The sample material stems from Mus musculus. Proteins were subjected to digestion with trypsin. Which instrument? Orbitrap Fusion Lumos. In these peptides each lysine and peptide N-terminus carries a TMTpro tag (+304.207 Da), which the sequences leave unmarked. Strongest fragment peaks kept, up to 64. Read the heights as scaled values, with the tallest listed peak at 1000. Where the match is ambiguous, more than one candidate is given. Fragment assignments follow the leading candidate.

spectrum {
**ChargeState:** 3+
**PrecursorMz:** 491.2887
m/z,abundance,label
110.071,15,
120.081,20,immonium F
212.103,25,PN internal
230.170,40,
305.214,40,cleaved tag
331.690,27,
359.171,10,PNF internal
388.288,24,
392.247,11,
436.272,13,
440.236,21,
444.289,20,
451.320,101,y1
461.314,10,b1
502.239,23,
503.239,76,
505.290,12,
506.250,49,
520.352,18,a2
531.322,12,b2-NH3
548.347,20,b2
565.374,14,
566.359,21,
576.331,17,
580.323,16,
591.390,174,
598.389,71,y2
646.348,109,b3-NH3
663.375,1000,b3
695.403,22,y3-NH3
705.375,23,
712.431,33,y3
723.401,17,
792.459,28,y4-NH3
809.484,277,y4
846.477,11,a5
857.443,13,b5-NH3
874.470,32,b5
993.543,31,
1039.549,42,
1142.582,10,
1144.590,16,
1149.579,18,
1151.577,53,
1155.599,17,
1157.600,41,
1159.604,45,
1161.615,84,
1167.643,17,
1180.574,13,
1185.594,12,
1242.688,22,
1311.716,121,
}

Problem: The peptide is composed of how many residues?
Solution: It contains 7 residues.

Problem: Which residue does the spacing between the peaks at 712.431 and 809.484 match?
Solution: They sit 97.053 apart, and that matches proline (P) (residue mass 97.053).

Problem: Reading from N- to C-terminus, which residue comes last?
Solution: Lysine, written K.

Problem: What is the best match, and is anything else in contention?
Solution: RSDPNFK, 99%

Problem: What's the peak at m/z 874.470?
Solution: m/z 874.470 is identified as b5, representing the first 5 residues (RSDPN), charge 1+.

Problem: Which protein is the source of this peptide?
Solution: Mitochondrial import receptor subunit TOM20 homolog (Tomm20, Q9DCC8), residues 29 to 35.

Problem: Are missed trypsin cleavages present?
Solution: The count is 1, after R1.